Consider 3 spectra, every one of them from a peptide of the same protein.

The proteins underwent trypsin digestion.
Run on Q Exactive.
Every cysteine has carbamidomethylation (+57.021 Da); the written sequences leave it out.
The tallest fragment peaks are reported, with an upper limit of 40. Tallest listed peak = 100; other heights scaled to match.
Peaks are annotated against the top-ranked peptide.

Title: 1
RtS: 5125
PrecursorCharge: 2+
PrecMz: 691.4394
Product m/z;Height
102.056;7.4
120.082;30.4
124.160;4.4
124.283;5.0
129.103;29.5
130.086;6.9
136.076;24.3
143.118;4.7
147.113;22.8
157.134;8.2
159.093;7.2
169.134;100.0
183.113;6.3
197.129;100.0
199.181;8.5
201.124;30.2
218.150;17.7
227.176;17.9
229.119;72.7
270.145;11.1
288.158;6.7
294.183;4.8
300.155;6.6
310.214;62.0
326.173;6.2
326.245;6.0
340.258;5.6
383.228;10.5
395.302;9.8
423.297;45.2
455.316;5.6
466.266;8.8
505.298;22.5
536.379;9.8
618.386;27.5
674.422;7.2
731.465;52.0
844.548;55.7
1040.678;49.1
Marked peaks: 147.113 [y1 +K]; 218.150 [y2 +A]; 505.298 [y5 +SSI]; 618.386 [y6 +L]; 731.465 [y7 +I]; 844.548 [y8 +I]; 1040.678 [y10 +PV]; 229.119 [b2 +ID]; 129.103 [y1-H2O]; 130.086 [y1-NH3]; 201.124 [a2]; 270.145 [LSS-H2O internal]; 288.158 [LSS internal]; 310.214 [IPV internal]; 326.173 [DIP internal]; 326.245 [VII internal]; 340.258 [IIL internal]; 423.297 [IPVI internal]; 536.379 [PVIIL internal]
Plausible peptides:
* IDIPVIILSSIAK 0.99

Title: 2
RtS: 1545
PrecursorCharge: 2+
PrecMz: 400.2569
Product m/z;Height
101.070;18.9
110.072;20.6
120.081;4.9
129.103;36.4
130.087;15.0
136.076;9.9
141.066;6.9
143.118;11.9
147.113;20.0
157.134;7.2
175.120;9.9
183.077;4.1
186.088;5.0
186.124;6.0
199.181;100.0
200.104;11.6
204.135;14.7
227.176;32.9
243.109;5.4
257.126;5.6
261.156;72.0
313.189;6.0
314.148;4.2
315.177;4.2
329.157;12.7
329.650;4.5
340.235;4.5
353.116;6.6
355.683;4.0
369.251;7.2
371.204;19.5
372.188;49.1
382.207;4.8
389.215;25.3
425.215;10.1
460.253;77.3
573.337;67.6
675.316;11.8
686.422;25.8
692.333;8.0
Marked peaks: 147.113 [y1 +K]; 204.135 [y2 +G]; 261.156 [y3 +G]; 389.215 [y4 +Q]; 460.253 [y5 +A]; 573.337 [y6 +I]; 686.422 [y7 +L]; 227.176 [b2 +IL]; 129.103 [y1-H2O]; 130.087 [y1-NH3]; 186.124 [y2-H2O]; 371.204 [y4-H2O]; 372.188 [y4-NH3]; 199.181 [a2]; 186.088 [QG internal]; 200.104 [AQ internal]; 243.109 [QGG internal]; 257.126 [AQG internal]; 313.189 [IAQ internal]; 314.148 [AQGG internal]; 101.070 [imm Q]
Plausible peptides:
* ILIAQGGK 0.99

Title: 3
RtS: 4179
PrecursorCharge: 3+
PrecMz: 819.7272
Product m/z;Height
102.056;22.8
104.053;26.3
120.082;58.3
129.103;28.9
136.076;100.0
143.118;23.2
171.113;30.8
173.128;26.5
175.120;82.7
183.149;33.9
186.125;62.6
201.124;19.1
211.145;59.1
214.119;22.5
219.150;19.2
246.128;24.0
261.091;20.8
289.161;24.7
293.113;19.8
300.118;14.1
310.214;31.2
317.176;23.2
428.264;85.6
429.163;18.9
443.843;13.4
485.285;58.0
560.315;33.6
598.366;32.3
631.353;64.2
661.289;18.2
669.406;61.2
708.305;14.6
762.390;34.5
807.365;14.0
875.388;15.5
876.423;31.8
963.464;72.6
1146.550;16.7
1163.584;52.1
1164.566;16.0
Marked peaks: 175.120 [y1 +R]; 289.161 [y2 +N]; 560.315 [y5 +SAI]; 631.353 [y6 +A]; 762.390 [y7 +M]; 876.423 [y8 +N]; 963.464 [y9 +S]; 1163.584 [y11 +SL]; 171.113 [b2 +VA]; 708.305 [b7]; 807.365 [b8 +V]; 1146.550 [y11-NH3]; 143.118 [a2]; 173.128 [SL-CO internal]; 201.124 [SL internal]; 214.119 [GGV internal]; 261.091 [EM internal]; 293.113 [YE internal]; 102.056 [imm E]; 104.053 [imm M]; 136.076 [imm Y]
Plausible peptides:
* VAYEMGGVMEQVSLSNMASAINR 0.99

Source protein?
Protein-glutamate methylesterase/protein-glutamine glutaminase (cheB, A0AA87NU91, Treponema medium).

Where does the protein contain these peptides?
IDIPVIILSSIAK (76-88), ILIAQGGK (267-274), VAYEMGGVMEQVSLSNMASAINR (359-381).

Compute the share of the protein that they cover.
Residue count: 44 covered of 387 total (11%).